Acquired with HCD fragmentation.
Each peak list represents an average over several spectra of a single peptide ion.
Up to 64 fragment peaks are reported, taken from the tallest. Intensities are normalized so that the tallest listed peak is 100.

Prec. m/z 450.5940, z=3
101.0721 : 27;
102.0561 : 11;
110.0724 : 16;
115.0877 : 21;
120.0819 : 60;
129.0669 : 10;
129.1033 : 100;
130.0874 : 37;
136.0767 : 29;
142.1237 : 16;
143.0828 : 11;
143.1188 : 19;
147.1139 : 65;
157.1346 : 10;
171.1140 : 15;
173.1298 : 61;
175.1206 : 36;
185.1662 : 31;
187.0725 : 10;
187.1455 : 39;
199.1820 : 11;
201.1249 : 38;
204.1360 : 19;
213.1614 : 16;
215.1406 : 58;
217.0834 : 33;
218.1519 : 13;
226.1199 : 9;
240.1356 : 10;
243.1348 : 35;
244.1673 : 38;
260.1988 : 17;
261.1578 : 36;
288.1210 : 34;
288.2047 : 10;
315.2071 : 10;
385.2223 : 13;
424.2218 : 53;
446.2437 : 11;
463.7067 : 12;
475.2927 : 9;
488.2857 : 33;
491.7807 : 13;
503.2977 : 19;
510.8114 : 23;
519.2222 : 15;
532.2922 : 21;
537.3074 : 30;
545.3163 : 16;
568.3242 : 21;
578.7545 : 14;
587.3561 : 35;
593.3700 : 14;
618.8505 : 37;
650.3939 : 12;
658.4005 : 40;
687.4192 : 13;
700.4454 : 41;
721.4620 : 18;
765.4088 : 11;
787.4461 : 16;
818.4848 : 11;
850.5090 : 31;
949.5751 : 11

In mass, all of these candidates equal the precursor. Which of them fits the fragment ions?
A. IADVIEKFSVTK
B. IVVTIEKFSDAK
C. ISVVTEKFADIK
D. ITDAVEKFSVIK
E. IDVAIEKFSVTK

Candidate D. Count of matched b and y ions: 3 for A, 4 for B, 6 for C, 11 for D and 3 for E.

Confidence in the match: secure
Assignments: 102.0561 [Imm-E], 120.0819 [Imm-F], 129.1033 [y1-H2O], 130.0874 [y1-NH3], 147.1139 [y1], 187.1455 [a2], 215.1406 [b2], 260.1988 [y2], 288.1210 [int. TDA], 475.2927 [y8++], 510.8114 [y9++], 568.3242 [y10++], 593.3700 [y5], 618.8505 [y11++], 721.4620 [y6], 850.5090 [y7], 949.5751 [y8]